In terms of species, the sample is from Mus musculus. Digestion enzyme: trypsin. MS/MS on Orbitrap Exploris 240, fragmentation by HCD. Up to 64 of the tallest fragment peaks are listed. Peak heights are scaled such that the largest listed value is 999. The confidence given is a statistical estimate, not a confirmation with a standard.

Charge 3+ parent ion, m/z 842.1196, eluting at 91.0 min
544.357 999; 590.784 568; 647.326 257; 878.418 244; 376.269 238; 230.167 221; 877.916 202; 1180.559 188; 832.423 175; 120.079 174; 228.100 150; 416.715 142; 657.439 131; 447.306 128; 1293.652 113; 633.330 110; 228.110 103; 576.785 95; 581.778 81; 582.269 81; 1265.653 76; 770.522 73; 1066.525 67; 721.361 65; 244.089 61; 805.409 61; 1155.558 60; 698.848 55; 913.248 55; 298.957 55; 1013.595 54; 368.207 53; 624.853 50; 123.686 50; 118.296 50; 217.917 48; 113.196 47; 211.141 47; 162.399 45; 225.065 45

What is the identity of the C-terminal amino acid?
K (lysine).

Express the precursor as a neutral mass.
The neutral mass is 2523.337 Da, from (m/z − 1.00728) × 3.

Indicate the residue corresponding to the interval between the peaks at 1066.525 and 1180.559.
Subtraction gives 114.034, which matches the residue mass of asparagine (N) (114.043).

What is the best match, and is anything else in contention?
(+229.16)-RTETDFSNLFAQDLLPAK(+229.16)
Confidence in the match: near certain, 99%
Runners-up: none found

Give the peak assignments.
y1 at 376.269, y2 at 447.306, y3 at 544.357, y4 at 657.439, y5 at 770.522, y7 at 1013.595, b5 at 832.423, b5^2+ at 416.715, b7 at 1066.525, b8 at 1180.559, b8^2+ at 590.784, b9 at 1293.652, b9^2+ at 647.326, b13^2+ at 877.916, b8-18^2+ at 581.778, b8-17^2+ at 582.269, a9 at 1265.653, internal-LP at 211.141, internal-QD at 244.089, Imm-F at 120.079, whole tag at 230.167, b13^2+ M+1 at 878.418

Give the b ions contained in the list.
b5, b7, b8, b9 and b13.

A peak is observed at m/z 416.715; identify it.
The signal at m/z 416.715 corresponds to b5^2+, namely the first 5 residues (RTETD), charge 2+.